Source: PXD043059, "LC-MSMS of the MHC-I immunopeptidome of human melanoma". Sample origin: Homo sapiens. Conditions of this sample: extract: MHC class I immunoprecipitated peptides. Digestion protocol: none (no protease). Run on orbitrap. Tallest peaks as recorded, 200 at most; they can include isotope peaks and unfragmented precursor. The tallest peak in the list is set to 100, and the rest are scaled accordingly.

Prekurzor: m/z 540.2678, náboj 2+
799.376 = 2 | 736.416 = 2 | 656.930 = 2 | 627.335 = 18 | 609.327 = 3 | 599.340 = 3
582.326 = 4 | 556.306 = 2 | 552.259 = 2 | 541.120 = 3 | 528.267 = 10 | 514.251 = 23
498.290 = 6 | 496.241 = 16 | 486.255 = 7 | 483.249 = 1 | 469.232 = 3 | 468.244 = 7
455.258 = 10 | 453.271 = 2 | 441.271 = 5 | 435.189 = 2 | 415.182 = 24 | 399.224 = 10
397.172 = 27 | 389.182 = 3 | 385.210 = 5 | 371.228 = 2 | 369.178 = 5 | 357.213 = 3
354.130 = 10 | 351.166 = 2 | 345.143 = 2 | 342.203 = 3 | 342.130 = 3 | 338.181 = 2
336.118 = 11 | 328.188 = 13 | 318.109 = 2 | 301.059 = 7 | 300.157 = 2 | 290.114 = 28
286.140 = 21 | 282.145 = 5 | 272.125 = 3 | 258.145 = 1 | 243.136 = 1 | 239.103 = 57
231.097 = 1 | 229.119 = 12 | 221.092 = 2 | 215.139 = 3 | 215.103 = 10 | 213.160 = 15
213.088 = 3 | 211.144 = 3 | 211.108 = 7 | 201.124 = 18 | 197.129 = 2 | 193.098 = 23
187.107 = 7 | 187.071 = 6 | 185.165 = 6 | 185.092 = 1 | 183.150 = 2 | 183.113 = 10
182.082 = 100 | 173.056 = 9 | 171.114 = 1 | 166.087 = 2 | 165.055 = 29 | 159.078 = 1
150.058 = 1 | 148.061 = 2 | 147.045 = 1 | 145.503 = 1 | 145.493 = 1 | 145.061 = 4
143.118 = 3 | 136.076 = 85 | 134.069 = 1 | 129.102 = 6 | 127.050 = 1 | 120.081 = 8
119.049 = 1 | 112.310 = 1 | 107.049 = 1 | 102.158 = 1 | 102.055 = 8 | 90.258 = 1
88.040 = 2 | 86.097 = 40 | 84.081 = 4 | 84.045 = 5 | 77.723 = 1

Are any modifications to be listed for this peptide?
No modification to report.

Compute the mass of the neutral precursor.
The expression (m/z − 1.00728) × 2 evaluates to 1078.521 Da.

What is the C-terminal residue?
That is tyrosine (Y).

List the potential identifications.
EVADVLVDGY
Assignment confidence: confident
Other candidates: n/a

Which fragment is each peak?
84.045 -> imm E-H2O | 86.097 -> imm L/I | 88.040 -> imm D | 102.055 -> a1 | 136.076 -> imm Y | 143.118 -> internal VA-CO | 145.061 -> internal DG-CO | 159.078 -> internal AD-CO | 171.114 -> internal VA | 173.056 -> internal DG | 182.082 -> y1 | 185.165 -> internal VL-CO | 187.071 -> internal AD | 187.107 -> internal DV-CO | 201.124 -> a2 | 211.108 -> b2-H2O | 213.160 -> internal VL | 215.103 -> internal DV | 221.092 -> y2-H2O | 229.119 -> b2 | 239.103 -> y2 | 272.125 -> internal VDG | 282.145 -> b3-H2O | 286.140 -> internal VAD | 300.157 -> b3 | 328.188 -> internal DVL | 336.118 -> y3-H2O | 354.130 -> y3 | 385.210 -> internal VADV | 397.172 -> b4-H2O | 399.224 -> internal ADVL | 415.182 -> b4 | 435.189 -> y4-H2O | 486.255 -> a5 | 496.241 -> b5-H2O | 514.251 -> b5 | 599.340 -> a6 | 609.327 -> b6-H2O | 627.335 -> b6

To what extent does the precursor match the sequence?
The calculated m/z comes out at 540.2664, for an error of +2.6 ppm.

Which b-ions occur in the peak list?
b2, b3, b4, b5 and b6.

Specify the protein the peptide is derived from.
Mitochondrial disaggregase (CLPB, Q9H078), residues 604 to 613.